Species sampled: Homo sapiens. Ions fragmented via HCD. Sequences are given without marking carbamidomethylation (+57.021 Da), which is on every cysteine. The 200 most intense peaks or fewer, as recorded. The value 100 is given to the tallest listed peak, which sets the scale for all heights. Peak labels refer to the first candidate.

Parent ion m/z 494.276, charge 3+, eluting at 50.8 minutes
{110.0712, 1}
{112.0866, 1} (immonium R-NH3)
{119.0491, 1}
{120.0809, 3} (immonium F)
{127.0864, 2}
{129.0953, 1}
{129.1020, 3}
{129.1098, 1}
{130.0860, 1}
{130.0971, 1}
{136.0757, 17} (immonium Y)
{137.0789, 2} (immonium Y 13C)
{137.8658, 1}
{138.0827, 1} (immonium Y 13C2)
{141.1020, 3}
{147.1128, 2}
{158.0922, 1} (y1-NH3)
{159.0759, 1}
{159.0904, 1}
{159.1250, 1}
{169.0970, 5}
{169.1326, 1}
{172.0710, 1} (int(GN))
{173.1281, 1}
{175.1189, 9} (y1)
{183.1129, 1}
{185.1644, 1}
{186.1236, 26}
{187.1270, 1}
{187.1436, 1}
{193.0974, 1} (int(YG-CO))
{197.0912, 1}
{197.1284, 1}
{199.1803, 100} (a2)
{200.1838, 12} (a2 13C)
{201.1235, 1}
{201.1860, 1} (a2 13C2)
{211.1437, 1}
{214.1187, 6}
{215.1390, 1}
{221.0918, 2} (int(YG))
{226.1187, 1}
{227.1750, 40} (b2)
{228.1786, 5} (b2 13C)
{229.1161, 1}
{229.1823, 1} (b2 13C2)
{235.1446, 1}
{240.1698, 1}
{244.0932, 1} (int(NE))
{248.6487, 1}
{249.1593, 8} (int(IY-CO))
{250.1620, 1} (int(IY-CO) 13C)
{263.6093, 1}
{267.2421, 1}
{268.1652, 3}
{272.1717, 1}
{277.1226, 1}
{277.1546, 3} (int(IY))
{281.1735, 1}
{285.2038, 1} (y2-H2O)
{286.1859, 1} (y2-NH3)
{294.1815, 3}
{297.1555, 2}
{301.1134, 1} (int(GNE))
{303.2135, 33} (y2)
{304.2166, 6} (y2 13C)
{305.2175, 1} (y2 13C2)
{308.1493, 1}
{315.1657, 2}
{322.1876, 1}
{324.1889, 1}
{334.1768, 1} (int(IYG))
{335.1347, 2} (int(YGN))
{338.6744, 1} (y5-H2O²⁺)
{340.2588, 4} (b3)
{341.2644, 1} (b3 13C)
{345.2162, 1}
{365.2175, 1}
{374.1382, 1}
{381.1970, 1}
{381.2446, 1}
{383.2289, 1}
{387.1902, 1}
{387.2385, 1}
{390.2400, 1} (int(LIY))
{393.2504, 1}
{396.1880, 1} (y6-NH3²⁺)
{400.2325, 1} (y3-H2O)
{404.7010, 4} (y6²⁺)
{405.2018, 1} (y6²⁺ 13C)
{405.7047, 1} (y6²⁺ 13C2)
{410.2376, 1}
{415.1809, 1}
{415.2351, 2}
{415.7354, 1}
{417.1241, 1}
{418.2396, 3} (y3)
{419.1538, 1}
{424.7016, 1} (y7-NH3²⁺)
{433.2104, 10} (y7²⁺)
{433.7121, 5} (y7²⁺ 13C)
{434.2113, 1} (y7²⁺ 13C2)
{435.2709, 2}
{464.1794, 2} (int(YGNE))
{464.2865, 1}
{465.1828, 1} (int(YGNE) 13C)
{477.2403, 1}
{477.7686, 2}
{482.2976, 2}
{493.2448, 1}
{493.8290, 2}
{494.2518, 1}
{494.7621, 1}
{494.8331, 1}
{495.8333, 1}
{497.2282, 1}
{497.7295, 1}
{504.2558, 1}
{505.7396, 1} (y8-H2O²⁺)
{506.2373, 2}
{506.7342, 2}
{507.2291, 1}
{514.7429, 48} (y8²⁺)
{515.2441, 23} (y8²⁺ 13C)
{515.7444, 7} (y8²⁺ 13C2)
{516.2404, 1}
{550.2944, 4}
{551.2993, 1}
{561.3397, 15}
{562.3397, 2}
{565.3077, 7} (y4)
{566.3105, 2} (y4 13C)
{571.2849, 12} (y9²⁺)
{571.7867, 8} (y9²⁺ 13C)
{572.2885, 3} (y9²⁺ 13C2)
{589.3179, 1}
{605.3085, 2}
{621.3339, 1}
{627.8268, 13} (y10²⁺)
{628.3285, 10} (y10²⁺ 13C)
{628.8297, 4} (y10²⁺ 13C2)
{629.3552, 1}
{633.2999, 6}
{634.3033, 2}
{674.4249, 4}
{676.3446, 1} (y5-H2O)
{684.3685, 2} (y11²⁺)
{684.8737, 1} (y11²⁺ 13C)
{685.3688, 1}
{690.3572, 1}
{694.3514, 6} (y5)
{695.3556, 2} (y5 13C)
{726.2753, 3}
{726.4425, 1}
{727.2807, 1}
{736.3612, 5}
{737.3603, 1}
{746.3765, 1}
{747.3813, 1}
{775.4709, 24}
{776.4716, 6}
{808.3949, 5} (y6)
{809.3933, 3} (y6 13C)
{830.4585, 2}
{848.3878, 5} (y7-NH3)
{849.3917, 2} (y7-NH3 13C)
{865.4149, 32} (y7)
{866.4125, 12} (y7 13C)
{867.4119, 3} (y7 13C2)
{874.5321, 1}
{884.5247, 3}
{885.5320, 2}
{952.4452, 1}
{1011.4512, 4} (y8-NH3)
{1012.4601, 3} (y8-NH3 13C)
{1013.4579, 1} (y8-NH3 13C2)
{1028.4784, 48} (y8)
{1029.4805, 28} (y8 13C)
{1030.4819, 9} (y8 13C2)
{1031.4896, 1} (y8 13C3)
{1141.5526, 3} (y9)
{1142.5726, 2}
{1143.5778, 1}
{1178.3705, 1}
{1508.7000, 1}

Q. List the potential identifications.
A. LILIYGNEFDKR (high)

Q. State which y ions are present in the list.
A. y1, y2, y3, y4, y5, y6, y7, y8, y9, y10 and y11.

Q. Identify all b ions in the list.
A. b2 and b3.

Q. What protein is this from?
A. Interleukin-20 receptor subunit alpha (IL20RA, Q9UHF4), residues 288 to 299.

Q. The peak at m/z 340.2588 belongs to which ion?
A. What appears at m/z 340.2588 is b3, namely the first 3 residues (LIL), charge 1+.